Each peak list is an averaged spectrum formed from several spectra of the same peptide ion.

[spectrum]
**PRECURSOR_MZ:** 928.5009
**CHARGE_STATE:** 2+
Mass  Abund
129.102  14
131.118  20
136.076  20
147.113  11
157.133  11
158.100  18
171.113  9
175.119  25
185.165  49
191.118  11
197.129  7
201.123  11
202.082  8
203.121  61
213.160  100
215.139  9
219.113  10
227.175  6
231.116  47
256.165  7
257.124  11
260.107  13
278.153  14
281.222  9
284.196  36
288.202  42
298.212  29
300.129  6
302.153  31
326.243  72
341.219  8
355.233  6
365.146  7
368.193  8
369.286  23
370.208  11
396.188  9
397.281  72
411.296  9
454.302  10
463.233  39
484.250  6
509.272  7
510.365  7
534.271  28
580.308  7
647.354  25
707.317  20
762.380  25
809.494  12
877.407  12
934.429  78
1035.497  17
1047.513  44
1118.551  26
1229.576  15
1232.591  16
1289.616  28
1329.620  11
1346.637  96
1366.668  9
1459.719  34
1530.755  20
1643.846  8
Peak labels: y1+ (147.113), y2+ (278.153), y4+ (463.233), y5+ (534.271), y6+ (647.354), y7+ (762.380), y8+ (877.407), y9+ (934.429), y10+ (1047.513), y11+ (1118.551), y12+ (1232.591), y13+ (1289.616), y14+ (1346.637), y15+ (1459.719), y16+ (1530.755), y17+ (1643.846), b2+ (213.160), b3+ (326.243), b4+ (397.281), b5+ (510.365), b9+ (809.494), y1-H2O+ (129.102), y14-NH3+ (1329.620), a2+ (185.165), a4+ (369.286), internal LG (171.113), internal AGQ (257.124), internal QM (260.107), internal VLA (284.196), internal LAL (298.212), internal GGNA (300.129), internal LALG (355.233), internal LAGQ (370.208)
Best candidate: IVLALGGNALGDDLAGQMK
Posterior probability: 0.99
Chemical formula: C80H138N22O26S
Calculated mass: 1854.9873 Da
Backbone bonds with an ion: 16 of 18

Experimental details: Species sampled: Escherichia coli. These are HCD spectra.